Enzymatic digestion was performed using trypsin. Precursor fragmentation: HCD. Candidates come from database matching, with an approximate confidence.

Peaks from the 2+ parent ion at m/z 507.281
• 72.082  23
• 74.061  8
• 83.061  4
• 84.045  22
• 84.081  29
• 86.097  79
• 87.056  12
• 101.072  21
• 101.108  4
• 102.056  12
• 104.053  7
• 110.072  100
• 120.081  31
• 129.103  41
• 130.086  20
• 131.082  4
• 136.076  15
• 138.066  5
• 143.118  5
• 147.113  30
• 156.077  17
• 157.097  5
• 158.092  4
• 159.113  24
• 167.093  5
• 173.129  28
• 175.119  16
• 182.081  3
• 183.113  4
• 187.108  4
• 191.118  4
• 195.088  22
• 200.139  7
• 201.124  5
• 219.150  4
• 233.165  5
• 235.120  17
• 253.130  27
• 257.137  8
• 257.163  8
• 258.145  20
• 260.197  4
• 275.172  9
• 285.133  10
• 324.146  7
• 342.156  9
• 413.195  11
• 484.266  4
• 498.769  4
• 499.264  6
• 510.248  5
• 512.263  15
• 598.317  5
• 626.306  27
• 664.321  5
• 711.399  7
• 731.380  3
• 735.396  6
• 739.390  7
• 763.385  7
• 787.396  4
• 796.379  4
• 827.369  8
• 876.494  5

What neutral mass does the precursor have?
1012.547 Da = 2 × (m/z − 1.00728).

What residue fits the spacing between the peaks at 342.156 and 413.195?
Taking the difference yields 71.039, in agreement with alanine (A), residue mass 71.037.

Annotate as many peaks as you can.
147.113: y1
275.172: y2
876.494: y8
195.088: b2
342.156: b3
413.195: b4
512.263: b5
626.306: b6
739.390: b7
129.103: y1-H2O
130.086: y1-NH3
257.163: y2-H2O
258.145: y2-NH3
324.146: b3-H2O
167.093: a2
484.266: a5
711.399: a7
498.769: parent-NH3++
72.082: immonium V
84.045: immonium Q-NH3
84.081: immonium K-NH3
86.097: immonium L/I
87.056: immonium N
101.072: immonium Q
101.108: immonium K
110.072: immonium H
120.081: immonium F

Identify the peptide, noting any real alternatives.
1) HGFAVNIQK: 99%

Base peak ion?
For m/z 110.072, the assignment is immonium H: the immonium ion of histidine.

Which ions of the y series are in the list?
y1, y2 and y8.

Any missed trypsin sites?
Zero.